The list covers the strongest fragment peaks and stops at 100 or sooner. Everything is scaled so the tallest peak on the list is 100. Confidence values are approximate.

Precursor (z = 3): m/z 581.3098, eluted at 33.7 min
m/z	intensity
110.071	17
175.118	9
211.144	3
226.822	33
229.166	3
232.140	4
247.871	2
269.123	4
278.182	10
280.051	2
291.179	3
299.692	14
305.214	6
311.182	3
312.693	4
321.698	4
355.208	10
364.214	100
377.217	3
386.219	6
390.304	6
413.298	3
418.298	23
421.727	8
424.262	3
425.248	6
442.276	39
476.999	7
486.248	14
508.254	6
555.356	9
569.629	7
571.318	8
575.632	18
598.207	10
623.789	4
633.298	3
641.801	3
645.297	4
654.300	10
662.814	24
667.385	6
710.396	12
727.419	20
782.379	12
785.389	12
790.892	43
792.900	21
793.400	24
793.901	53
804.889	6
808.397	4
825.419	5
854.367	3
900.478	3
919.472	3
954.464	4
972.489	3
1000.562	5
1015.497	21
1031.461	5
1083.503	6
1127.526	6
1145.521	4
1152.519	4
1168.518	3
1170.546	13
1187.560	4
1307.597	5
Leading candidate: (tmtpro)-IHSEEDERPIGR (prob. 0.99)
PTMs: a TMTpro tag on the N-terminus | Formula: C67[13C]7H121N21[15N]2O25 | Precursor mass error: -0.2 ppm | Matched intensity: 59% | Backbone bonds with an ion: 10 of 11 | Measured neutral mass: 1740.908 Da
Peak annotations:
175.12,y_1
232.14,y_2
442.28,y_4
299.69,y_5^2
727.42,y_6
364.21,y_6^2
421.73,y_7^2
486.25,y_8^2
1187.56,y_10
662.81,y_11^2
418.30,b_1
555.36,b_2
278.18,b_2^2
321.70,b_3^2
386.22,b_4^2
900.48,b_5
1015.50,b_6
508.25,b_6^2
425.25,y_4-NH3
291.18,y_5-NH3^2
710.40,y_6-NH3
355.21,y_6-H2O^2
825.42,y_7-NH3
954.46,y_8-NH3
1083.50,y_9-NH3
1170.55,y_10-NH3
1307.60,y_11-NH3
654.30,y_11-NH3^2
312.69,b_3-H2O^2
377.22,b_4-H2O^2
390.30,a_1
575.63,parent-NH3^3
211.14,int PI
110.07,imm H
305.21,cleaved tag

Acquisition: The proteins underwent trypsin digestion. Spectra were acquired on Orbitrap Fusion Lumos.